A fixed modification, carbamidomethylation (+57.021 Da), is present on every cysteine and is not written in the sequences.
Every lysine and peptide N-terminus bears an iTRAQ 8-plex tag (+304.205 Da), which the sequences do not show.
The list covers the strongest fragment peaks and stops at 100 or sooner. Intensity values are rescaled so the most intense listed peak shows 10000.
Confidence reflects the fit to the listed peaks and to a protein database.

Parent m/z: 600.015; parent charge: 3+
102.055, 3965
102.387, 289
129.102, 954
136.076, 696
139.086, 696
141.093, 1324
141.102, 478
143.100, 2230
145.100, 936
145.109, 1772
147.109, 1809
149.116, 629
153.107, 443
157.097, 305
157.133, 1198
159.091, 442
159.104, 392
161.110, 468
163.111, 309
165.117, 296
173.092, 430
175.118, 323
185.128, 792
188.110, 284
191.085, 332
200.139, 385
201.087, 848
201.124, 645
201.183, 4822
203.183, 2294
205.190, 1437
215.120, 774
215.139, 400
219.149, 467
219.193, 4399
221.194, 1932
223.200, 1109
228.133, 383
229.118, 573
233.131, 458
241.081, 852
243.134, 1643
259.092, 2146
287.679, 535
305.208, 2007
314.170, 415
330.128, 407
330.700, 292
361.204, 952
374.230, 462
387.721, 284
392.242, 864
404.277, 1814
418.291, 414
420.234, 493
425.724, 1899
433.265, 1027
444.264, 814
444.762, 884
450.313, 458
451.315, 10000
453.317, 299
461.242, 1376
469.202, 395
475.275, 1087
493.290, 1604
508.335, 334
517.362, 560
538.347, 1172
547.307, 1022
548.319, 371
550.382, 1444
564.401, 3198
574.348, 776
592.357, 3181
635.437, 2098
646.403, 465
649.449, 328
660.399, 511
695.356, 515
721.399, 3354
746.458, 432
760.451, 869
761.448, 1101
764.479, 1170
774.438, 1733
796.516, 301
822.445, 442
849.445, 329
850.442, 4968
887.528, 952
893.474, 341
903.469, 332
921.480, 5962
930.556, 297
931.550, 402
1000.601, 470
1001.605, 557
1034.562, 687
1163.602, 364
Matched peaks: Imm-E (102.055) | whole tag (305.208) | internal-EAI (314.170) | internal-EEA (330.128) | y4-NH3++ (374.230) | b1 (392.242) | y1 (451.315) | b2-H2O (475.275) | b2 (493.290) | y2 (564.401) | b3-H2O (574.348) | b3 (592.357) | y3 (635.437) | b4 (721.399) | y4 (764.479) | a5 (822.445) | b5 (850.442) | b6-H2O (903.469) | b6 (921.480) | b7 (1034.562) | b8 (1163.602)
Call: STVEEAIEALK
Probability: 0.99
Elemental formula: C65[13C]14H136N18[15N]2O26 | Intensity explained: 40% | Backbone bonds with an ion: 10 of 10 | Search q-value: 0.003 | Protein: Extracellular solute-binding protein (MAE_36300, B0JNM2) | Protein positions: 176-186 | Residues whose order the peaks leave open: none

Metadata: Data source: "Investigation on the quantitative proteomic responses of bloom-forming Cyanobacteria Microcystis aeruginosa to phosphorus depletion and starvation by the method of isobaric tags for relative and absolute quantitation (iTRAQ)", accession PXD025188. Organism: Microcystis aeruginosa. Protease used: trypsin. Tandem mass spectra were obtained on Q Exactive HF by means of HCD fragmentation.